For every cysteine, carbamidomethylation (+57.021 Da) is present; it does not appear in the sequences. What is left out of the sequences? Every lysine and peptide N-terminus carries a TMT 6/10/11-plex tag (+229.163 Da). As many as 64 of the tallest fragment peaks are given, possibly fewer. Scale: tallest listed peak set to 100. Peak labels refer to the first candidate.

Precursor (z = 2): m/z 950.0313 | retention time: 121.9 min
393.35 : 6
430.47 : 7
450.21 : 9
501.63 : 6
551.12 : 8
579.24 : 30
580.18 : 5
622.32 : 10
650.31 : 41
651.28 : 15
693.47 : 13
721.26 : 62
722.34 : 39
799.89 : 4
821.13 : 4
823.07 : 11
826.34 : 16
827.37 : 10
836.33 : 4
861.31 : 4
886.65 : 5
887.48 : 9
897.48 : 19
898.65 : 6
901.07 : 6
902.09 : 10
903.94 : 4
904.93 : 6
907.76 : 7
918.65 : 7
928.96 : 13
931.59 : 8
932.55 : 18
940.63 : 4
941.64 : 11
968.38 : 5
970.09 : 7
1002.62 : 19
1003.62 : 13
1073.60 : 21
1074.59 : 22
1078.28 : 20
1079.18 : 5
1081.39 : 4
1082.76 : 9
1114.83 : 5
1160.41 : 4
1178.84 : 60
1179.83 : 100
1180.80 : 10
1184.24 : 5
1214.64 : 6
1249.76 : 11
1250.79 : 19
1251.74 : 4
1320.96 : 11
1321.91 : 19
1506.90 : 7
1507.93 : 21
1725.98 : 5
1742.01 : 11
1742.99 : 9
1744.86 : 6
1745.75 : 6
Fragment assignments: 430.47 [y4]; 826.34 [y8]; 897.48 [y9 +A]; 968.38 [y10 +A]; 1178.84 [y12 +PL]; 1249.76 [y13 +A]; 1320.96 [y14 +A]; 1506.90 [y16 +GE]; 393.35 [b1 +Y]; 450.21 [b2 +G]; 579.24 [b3 +E]; 650.31 [b4 +A]; 721.26 [b5 +A]; 931.59 [b7 +PL]; 1002.62 [b8 +A]; 1073.60 [b9 +A]; 551.12 [a3]; 622.32 [a4]; 693.47 [a5]; 580.18 [b3 13C]; 651.28 [b4 13C]; 827.37 [y8 13C]; 898.65 [y9 13C]; 1003.62 [b8 13C]
Peptide: YGEAAPLAAPVAEALAR
Probability correct: 0.99
Modified residues: only the fixed ones
Chemical formula: C83[13C]4H140N21[15N]O25
Calculated monoisotopic mass: 1898.0465 Da
Precursor mass error: +0.8 ppm
Share of listed intensity explained: 47%
Bonds covered: 9 of 16
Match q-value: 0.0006
Peptide ends: one end was not made by the enzyme
Order not fixed by the main ion series: P6-L7, P10-E13, A14-R17

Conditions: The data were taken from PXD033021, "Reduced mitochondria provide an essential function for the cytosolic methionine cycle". The specimen is from Paratrimastix pyriformis. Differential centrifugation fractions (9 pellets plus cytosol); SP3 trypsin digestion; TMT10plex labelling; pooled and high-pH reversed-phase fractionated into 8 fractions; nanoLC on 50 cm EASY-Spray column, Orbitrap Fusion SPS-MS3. The sample: material: cells; tmt channels: differential centrifugation subcellular fractions (LOPIT). Digested with trypsin. Instrument: Orbitrap Fusion, CID. MS2 resolution: low (0.5 m/z tolerance).